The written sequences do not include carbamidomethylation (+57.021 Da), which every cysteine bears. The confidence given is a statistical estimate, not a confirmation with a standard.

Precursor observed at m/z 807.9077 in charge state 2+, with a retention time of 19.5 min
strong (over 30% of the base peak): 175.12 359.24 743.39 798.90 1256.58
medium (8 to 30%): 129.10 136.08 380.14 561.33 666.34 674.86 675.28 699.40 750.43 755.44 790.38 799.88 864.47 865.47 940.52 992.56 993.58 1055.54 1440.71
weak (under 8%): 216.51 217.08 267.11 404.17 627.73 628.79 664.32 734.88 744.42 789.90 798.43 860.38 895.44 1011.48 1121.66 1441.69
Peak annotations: y1 +R 175.12; y3 +AL 359.24; y7 755.44; y9 +GQ 940.52; y10 +D 1055.54; y12^2 +HR 674.86; y13^2 +H 743.39; b2 +EH 267.11; b3 +H 404.17; b7 860.38; b11 1256.58; b11^2 628.79; b13 +AL 1440.71; y12-17^2 666.34; y13-17^2 734.88; p-18^2 798.90
Ranking:
1. EHHRDGQPLADALR (99%)
Modified residues: none | Theoretical neutral mass: 1613.8023 Da | Error: -0.9 ppm | Matched intensity: 61% | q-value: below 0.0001 | Taxon: Frankia alni | Neutral mass: 1613.801 Da | Order taken from the database: G6-Q7, P8-D11, A12-L13

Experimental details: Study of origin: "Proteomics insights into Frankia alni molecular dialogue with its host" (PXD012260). The material is from Frankia alni ACN14a. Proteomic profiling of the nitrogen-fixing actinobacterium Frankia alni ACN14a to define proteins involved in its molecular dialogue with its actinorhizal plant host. Conditions of this sample: strain: ACN14a. Digestion enzyme: trypsin. Instrument for these spectra: Q Exactive.